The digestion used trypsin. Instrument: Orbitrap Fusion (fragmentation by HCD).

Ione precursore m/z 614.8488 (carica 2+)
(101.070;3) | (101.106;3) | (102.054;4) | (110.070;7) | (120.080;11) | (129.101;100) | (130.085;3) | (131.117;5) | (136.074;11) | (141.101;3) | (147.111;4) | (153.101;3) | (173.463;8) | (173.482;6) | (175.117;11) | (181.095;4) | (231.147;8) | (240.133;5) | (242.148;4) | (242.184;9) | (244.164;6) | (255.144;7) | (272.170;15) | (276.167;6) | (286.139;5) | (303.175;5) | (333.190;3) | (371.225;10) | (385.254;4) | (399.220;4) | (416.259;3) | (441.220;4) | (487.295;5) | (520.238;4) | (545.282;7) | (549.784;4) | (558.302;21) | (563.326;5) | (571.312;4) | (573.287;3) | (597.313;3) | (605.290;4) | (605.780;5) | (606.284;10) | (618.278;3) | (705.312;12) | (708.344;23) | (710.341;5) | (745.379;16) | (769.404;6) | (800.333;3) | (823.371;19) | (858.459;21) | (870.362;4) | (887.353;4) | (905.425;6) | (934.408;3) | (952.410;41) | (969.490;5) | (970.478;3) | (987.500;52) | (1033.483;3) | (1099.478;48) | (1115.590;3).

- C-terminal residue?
  R = arginine.

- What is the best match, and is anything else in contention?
  IKELEEALQR [secure]

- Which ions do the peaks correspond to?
  987.500 (y8) | 558.302 (y9++) | 858.459 (y7) | 745.379 (y6) | 175.117 (y1) | 371.225 (b3) | 242.184 (b2) | 487.295 (y4) | 303.175 (y2) | 969.490 (y8-H2O) | 102.054 (imm(E)) | 549.784 (y9-NH3++) | 970.478 (y8-NH3) | 1115.590 (y9) | 101.106 (imm(K)) | 101.070 (imm(Q)) | 416.259 (y3)
Probably co-isolated: KFEDYC(cam)IPR, charge 2, m/z 614.30; its peaks: 272.170 (y2) | 276.167 (b2) | 385.254 (y3) | 520.238 (b4) | 545.282 (y4) | 708.344 (y5) | 823.371 (y6) | 952.410 (y7) | 1099.478 (y8)